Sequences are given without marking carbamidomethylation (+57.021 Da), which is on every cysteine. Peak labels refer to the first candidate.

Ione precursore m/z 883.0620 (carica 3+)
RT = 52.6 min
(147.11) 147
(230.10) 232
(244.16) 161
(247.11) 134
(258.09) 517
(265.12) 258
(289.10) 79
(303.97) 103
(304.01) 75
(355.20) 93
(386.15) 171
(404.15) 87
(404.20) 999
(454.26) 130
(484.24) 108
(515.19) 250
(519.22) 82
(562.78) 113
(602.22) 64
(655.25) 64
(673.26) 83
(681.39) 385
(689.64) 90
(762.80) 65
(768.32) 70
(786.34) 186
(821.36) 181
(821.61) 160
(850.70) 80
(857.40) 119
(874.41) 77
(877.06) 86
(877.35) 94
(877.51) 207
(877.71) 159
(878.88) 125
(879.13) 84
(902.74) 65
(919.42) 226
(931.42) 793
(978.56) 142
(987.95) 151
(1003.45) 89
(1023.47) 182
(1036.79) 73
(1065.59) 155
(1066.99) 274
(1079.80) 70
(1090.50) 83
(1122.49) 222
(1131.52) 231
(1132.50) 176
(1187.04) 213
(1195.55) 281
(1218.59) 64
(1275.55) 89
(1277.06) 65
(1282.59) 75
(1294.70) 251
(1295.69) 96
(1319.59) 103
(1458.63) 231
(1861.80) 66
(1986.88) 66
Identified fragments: y1 +K (147.11); y3 +PC (404.20); y4 +D (519.22); y16 (1861.80); y16 2+ (931.42); y17 2+ +L (987.95); y18 2+ +A (1023.47); y19 2+ +S (1066.99); y20 2+ +E (1131.52); y21 2+ +Q (1195.55); y22 2+ +C (1275.55); y22 3+ (850.70); b2 +PC (258.09); b3 +Q (386.15); b4 +E (515.19); b5 +S (602.22); b6 +A (673.26); b7 +L (786.34); b20 2+ (1122.49); y21-NH3 2+ (1187.04); b6-H2O (655.25); a2 (230.10); precursor-H2O 3+ (877.06); int. CQ (289.10)
Proposed sequence: PCQESALPQISEAERESSEDPCK (0.90)
Calculated monoisotopic mass: 2646.1538 Da
Matched intensity: 52%
Backbone bonds with an ion: 10 of 22
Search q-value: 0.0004
Neutral mass: 2646.164 Da
Residues whose order the peaks leave open: P8-E19, P21-C22

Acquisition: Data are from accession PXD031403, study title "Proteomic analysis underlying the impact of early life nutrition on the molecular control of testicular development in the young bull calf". Sample source (organism): Bos taurus. Experimental condition: material: testes parenchyma. Cleavage enzyme: trypsin. Tandem mass spectra were obtained on Q Exactive by means of HCD fragmentation.